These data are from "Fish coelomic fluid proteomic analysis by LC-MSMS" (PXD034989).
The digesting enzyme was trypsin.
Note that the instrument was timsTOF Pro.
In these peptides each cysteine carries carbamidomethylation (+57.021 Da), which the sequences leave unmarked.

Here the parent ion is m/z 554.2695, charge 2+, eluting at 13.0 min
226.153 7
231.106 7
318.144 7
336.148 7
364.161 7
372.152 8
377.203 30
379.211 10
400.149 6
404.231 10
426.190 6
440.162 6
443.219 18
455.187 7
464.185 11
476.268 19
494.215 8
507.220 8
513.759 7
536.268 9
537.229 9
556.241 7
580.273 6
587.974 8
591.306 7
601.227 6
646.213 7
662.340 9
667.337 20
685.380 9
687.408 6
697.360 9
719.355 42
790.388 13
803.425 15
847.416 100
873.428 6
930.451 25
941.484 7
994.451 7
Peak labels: 377.203 [y3], 476.268 [y4], 591.306 [y5], 662.340 [y6], 719.355 [y7], 790.388 [y8], 847.416 [y9], 994.451 [y10], 318.144 [b3], 930.451 [y10-CH4SO], 667.337 [b8-CH4SO]
Assignment: LM[Oxidation]GAGADVTEK
Confidence: 0.99
Alternative assignments: none close
Matched intensity: 54% | Cleavages seen: 8 of 10 | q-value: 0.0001 | Measured neutral mass: 1106.524 Da